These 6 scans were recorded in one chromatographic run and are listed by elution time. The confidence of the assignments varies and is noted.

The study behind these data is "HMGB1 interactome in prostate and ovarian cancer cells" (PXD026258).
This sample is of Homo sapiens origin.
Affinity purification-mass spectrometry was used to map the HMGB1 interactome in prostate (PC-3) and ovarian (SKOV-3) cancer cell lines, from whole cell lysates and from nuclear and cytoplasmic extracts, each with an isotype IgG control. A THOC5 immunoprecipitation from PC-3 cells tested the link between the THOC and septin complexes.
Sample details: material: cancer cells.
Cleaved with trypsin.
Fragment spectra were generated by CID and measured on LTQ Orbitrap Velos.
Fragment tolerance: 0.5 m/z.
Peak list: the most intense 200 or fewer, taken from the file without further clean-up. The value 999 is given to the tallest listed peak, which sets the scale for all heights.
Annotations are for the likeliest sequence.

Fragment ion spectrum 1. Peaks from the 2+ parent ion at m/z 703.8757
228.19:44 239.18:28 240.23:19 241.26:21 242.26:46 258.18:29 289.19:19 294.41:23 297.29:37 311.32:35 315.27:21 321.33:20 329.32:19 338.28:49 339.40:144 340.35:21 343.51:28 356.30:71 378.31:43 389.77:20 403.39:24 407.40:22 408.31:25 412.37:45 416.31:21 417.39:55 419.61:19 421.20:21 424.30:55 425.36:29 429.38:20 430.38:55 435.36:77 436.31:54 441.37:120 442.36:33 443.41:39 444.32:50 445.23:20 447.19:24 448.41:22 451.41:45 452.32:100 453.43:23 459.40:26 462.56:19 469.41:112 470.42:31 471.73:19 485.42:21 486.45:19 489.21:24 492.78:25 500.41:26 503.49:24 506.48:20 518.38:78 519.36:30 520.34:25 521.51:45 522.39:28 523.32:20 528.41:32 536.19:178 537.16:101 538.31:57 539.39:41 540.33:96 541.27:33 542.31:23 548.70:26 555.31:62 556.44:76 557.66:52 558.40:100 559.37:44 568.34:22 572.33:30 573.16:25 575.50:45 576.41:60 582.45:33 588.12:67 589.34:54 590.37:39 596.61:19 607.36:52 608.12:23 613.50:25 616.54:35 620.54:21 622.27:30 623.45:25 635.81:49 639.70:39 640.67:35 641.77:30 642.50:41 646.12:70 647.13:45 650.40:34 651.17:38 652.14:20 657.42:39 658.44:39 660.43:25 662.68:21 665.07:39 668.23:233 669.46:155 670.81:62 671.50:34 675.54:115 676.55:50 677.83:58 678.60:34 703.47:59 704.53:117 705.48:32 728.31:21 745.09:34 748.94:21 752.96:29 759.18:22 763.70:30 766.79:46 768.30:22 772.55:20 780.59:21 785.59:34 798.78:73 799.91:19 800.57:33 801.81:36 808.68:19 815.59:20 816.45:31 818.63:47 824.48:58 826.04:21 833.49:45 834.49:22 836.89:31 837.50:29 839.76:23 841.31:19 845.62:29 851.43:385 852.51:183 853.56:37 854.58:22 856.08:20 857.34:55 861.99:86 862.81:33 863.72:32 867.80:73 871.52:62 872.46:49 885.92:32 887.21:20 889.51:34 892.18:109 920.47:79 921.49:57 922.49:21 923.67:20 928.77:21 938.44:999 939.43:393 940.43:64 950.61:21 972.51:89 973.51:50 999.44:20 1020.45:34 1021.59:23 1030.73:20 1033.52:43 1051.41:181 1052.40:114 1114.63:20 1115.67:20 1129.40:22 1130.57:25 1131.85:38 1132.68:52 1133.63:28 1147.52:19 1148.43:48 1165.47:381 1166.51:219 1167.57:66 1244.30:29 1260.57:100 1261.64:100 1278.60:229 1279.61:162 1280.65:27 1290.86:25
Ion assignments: y5 536.19, y8 +FPA 851.43, y9 +S 938.44, y10 +I 1051.41, y11 +N 1165.47, y12 +L 1278.60, b4 469.41, b8 871.52, b9 +T 972.51, b12 +GCQ 1260.57, b4-NH3 452.32, a4 441.37, b4-NH3+i 453.43, b4+i 470.42, y8+i 852.51, y9+i 939.43, b9+i 973.51, y10+i 1052.40, y11+i 1166.51, b12+i 1261.64, y12+i 1279.61
Peptide call: KLNISFPATGCQK (probable)
Protein: Small ribosomal subunit protein eS6 (RPS6, P62753)

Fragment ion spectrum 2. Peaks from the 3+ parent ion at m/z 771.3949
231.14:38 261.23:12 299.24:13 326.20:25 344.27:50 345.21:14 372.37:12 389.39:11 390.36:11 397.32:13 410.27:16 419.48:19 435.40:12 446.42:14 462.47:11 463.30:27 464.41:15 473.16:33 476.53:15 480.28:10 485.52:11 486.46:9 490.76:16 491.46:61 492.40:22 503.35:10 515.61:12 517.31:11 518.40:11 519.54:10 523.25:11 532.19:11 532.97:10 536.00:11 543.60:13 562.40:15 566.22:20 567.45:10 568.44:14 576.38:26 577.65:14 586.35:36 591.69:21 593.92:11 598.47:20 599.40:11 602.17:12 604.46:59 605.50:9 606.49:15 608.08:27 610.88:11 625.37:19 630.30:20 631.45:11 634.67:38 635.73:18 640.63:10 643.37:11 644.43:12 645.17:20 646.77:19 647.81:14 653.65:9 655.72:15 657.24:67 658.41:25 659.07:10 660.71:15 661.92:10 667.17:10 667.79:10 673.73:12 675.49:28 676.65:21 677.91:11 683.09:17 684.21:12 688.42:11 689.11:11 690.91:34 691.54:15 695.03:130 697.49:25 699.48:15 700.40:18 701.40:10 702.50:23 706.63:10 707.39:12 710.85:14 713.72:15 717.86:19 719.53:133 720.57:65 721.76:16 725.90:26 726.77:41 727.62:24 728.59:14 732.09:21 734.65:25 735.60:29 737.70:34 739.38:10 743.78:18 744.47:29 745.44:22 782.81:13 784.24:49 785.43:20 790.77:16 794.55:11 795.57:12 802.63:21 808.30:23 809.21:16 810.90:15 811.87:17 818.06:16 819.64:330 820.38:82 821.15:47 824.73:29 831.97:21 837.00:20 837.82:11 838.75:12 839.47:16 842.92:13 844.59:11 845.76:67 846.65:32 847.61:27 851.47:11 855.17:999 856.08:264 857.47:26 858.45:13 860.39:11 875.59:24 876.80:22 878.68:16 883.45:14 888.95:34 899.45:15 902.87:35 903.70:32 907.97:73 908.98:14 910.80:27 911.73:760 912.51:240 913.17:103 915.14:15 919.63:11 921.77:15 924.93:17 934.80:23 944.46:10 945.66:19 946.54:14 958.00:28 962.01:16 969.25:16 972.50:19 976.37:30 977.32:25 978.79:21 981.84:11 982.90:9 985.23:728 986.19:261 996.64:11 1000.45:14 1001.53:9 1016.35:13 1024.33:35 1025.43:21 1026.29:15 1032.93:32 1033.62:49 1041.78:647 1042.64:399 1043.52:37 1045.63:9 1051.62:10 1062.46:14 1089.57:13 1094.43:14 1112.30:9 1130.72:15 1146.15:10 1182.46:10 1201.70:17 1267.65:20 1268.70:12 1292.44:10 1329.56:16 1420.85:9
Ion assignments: y5 598.47, y6 +V 697.49, y11 1267.65, y12^2 +I 690.91, y13^2 +G 719.53, y15^2 +AE 819.64, y16^2 +A 855.17, y17^2 +I 911.73, y18^2 +F 985.23, y19^2 +L 1041.78, y19^3 695.03, b2 +TE 231.14, b3 +L 344.27, b4 +F 491.46, b5 +I 604.46, b6 +A 675.49, b8 +AE 875.59, b4+i 492.40, y5+i 599.40, b5+i 605.50, y11+i 1268.70
Peptide call: TELFIAAEGIHTGQFVYCGKK (probable)
Protein: Large ribosomal subunit protein uL2 (RPL8, P62917)

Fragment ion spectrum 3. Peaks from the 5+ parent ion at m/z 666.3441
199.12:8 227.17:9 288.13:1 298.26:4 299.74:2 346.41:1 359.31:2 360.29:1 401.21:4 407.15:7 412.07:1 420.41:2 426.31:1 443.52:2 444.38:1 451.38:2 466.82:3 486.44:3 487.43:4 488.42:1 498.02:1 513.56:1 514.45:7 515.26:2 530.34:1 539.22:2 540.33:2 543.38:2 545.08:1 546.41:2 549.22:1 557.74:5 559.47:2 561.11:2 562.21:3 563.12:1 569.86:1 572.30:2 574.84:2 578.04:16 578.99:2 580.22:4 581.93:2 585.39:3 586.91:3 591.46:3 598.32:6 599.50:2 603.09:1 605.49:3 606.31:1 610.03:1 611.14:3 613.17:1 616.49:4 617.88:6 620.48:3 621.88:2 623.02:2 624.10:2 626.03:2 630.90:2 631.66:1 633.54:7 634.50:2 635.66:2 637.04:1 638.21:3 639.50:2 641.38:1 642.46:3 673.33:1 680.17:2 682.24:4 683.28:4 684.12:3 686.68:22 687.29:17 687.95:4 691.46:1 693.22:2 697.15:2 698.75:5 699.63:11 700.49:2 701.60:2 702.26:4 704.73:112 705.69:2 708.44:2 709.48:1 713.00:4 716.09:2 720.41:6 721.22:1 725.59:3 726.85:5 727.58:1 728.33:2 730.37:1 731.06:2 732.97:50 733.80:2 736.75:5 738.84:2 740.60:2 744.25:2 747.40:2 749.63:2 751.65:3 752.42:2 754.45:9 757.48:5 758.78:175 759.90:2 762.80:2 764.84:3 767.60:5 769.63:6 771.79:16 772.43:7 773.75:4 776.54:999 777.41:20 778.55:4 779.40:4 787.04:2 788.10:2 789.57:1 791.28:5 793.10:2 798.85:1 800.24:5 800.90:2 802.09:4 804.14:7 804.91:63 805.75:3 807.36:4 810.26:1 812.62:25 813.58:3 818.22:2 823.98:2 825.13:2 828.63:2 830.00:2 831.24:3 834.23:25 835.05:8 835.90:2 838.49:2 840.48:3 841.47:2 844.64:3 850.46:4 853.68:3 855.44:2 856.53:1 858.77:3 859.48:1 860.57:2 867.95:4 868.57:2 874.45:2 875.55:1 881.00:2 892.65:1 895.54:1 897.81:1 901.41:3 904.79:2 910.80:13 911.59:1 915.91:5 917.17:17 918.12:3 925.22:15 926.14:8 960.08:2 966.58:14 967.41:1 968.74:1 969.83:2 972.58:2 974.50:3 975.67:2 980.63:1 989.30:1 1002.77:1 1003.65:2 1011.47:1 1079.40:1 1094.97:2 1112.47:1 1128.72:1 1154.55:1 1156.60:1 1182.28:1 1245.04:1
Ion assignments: y17^3 686.68, y22^3 834.23, b14-H2O^2 704.73
Peptide call: LLACIASRPGQCGRADGYVLEGKELEFYLR (uncertain)

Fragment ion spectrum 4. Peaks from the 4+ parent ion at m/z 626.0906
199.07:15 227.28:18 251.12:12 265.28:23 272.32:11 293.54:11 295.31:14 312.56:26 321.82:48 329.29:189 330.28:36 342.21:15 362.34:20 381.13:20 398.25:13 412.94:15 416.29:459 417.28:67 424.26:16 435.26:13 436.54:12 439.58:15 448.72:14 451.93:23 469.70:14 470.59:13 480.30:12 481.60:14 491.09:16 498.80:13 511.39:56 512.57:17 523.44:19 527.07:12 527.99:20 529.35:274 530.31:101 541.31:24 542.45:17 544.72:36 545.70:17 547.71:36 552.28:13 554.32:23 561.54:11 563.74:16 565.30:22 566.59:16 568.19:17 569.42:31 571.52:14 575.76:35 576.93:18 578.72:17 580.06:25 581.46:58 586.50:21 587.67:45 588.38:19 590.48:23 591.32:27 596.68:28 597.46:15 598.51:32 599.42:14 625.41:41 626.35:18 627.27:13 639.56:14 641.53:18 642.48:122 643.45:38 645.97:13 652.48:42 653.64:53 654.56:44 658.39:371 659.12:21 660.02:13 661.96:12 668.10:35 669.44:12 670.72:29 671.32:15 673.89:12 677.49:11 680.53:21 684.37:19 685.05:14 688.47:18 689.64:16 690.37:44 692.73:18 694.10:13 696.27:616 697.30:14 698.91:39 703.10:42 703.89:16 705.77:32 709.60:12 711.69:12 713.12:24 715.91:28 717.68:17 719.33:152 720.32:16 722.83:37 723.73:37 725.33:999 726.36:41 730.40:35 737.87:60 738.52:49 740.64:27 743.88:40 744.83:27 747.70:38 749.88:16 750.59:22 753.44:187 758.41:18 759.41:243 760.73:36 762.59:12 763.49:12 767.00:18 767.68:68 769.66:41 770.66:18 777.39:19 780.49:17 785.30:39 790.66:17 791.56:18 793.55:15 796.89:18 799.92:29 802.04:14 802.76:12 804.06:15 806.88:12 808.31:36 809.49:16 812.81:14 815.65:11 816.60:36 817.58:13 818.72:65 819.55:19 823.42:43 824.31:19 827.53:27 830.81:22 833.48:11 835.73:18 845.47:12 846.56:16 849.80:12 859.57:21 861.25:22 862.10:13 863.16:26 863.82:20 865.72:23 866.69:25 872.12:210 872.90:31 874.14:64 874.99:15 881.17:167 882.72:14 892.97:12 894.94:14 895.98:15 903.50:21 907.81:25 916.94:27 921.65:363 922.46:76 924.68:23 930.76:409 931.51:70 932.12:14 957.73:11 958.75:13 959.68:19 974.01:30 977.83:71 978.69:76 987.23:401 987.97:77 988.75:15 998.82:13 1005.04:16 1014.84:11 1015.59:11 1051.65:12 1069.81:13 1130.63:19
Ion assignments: y3 +GPR 329.29, y4 +S 416.29, y5 +L 529.35, y6 +L 642.48, y22^3 759.41, b5 590.48, b17^2 881.17, b18^2 +V 930.76, b19^2 +L 987.23, b17-H2O^2 872.12, b18-H2O^2 921.65, y4+i 417.28, y5+i 530.31, y6+i 643.45
Peptide call: ILTFDQLALDSPKGCGTVLLSGPR (probable)
Protein: Large ribosomal subunit protein eL18 (RPL18, Q07020)

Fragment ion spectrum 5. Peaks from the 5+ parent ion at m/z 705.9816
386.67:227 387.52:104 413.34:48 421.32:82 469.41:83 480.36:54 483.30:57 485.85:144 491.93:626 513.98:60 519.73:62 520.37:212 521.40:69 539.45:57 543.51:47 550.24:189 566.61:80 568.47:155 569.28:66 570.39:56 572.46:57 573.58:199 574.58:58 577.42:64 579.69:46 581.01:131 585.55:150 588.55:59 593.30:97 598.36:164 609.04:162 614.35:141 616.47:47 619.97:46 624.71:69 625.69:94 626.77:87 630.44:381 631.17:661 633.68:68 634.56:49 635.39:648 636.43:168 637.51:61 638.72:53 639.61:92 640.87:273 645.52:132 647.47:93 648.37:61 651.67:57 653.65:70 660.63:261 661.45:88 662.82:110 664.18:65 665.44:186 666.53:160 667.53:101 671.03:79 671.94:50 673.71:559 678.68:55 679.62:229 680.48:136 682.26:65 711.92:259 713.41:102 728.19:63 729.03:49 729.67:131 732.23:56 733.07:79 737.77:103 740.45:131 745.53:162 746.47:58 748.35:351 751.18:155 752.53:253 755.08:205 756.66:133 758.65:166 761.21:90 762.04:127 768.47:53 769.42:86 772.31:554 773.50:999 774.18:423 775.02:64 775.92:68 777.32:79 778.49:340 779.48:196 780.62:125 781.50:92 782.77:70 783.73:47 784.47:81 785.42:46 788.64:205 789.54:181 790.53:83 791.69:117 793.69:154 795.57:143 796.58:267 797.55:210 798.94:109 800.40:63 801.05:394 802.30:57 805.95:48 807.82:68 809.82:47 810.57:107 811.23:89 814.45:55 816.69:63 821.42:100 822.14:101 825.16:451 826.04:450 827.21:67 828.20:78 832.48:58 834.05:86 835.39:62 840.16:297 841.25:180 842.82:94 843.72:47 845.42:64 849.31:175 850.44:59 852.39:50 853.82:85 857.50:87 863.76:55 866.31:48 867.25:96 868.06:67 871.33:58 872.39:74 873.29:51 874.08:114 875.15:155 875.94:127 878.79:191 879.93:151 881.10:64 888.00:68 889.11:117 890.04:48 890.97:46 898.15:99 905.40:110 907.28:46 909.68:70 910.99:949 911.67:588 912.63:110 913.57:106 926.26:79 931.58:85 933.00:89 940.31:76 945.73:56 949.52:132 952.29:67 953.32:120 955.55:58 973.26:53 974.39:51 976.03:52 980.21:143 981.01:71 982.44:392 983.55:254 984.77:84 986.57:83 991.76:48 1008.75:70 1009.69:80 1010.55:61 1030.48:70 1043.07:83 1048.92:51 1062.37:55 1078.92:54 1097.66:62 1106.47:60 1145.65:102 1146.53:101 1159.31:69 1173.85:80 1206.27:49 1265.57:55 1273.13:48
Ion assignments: y3 +FVR 421.32, y4 +V 520.37, y5 +D 635.39, y6 +H 772.31, y8 +PL 982.44, y8^2 491.93, y9 +Y 1145.65, y20^3 773.50, y24^3 910.99, b7 796.58, b7-H2O 778.49, y17^3 or y11^2 673.71, y4+i 521.40, y5+i 636.43, b7-H2O+i 779.48, y8+i 983.55
Peptide call: EVVNKLIPDSIGKDIEKACQSIYPLHDVFVR (probable)
Protein: Small ribosomal subunit protein eS1 (RPS3A, P61247)

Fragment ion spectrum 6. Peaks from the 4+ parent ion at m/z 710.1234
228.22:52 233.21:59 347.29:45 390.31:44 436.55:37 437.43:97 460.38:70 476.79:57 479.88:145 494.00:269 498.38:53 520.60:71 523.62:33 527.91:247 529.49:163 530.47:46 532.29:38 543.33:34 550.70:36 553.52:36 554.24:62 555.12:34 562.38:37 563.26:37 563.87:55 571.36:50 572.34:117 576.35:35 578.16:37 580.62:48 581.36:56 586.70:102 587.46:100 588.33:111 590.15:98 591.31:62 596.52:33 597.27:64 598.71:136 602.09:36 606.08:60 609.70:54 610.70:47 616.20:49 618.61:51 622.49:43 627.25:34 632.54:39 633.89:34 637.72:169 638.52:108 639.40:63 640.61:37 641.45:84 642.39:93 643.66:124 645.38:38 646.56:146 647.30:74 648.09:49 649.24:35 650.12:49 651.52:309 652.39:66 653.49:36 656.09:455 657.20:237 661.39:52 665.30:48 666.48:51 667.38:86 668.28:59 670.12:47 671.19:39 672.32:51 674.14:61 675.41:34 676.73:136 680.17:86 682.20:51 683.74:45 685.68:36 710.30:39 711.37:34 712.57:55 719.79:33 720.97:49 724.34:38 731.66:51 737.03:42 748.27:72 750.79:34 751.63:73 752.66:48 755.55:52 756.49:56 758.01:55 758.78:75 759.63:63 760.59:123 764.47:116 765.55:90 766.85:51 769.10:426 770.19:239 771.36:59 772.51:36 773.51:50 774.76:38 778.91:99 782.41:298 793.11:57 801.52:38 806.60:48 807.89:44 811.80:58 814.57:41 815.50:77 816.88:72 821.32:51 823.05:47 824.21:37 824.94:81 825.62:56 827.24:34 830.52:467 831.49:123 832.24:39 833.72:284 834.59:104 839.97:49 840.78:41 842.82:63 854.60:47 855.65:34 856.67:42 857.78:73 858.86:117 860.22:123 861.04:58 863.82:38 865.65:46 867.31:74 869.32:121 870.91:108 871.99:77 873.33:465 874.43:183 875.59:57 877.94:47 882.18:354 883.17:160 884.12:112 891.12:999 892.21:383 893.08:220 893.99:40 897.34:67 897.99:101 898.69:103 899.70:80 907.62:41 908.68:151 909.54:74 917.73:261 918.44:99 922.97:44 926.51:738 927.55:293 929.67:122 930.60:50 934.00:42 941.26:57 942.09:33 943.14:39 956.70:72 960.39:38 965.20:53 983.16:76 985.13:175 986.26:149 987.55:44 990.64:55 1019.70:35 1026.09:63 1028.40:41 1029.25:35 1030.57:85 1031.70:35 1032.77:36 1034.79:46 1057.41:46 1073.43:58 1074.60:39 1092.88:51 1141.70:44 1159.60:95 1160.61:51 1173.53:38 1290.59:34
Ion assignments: y4 494.00, y7 +SNS 782.41, y8 +S 869.32, y10^2 +KG 527.91, y12^2 +AA 598.71, y13^2 +N 656.09, y15^2 +LI 769.10, y16^2 +E 833.72, y17^2 +D 891.12, y25^3 870.91, b8 873.33, b10 +LA 1057.41, b11^2 +D 586.70, b12^2 +E 651.52, b14^2 +LI 764.47, b19^2 985.13, b25^3 860.22, b8^2 or y13^3 437.43, y18^2 or y9 926.51, b8+i 874.43
Peptide call: NIKTIAECLADELINAAKGSSNSYAIK (probable)
Protein: Small ribosomal subunit protein uS7 (RPS5, P46782)